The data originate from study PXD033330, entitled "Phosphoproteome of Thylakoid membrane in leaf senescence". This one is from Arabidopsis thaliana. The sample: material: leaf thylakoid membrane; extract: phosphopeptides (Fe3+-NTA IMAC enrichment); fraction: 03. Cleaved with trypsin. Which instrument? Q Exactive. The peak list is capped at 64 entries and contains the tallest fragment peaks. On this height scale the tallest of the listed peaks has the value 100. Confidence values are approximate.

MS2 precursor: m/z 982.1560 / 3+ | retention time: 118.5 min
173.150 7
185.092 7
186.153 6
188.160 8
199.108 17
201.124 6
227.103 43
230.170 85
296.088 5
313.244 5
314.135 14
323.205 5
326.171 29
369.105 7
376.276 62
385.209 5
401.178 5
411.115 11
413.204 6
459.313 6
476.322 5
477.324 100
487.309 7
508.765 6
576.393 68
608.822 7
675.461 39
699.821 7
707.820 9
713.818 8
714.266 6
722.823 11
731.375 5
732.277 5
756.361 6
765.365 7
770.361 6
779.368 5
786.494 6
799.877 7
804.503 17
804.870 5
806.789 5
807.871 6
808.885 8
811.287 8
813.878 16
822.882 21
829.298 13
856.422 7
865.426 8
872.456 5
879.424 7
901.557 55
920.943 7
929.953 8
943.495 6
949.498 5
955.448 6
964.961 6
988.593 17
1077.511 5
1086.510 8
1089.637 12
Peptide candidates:
1) [+42.0106]-S[+79.9663]SDDERDEK[+229.1629]ELSLTSPEVVTK[+229.1629]: 55%
2) [+42.0106]-SS[+79.9663]DDERDEK[+229.1629]ELSLTSPEVVTK[+229.1629]: 45%
The site of the modification is ambiguous.
From protein: ERBB-3 BINDING PROTEIN 1 (EBP1, Q96327)
Location: 2-22
Precursor neutral mass: 2943.446 Da
Assigned peaks (top candidate):
| m/z | ion |
|---|---|
| 185.09 | int SP |
| 199.11 | int PE-CO |
| 201.12 | int LS |
| 227.10 | int PE |
| 230.17 | intact tag |
| 314.14 | int SPE |
| 326.17 | int PEV |
| 376.28 | y1 |
| 401.18 | int DER |
| 413.20 | int SPEV |
| 459.31 | y2-H2O |
| 477.32 | y2 |
| 487.31 | int EK[+229.1629] |
| 576.39 | y3 |
| 675.46 | y4 |
| 714.27 | b6-H3PO4 |
| 722.82 | b10-H3PO4^2 |
| 731.38 | int DEK[+229.1629]E |
| 779.37 | b11-H3PO4^2 |
| 786.49 | y5-H2O |
| 804.50 | y5 |
| 822.88 | b12-H3PO4^2 |
| 829.30 | b7-H3PO4 |
| 879.42 | b13-H3PO4^2 |
| 901.56 | y6 |
| 929.95 | b14-H3PO4^2 |
| 949.50 | prec-H3PO4^3 |
| 988.59 | y7 |
| 1086.51 | b17-H3PO4^2 |
| 1089.64 | y8 |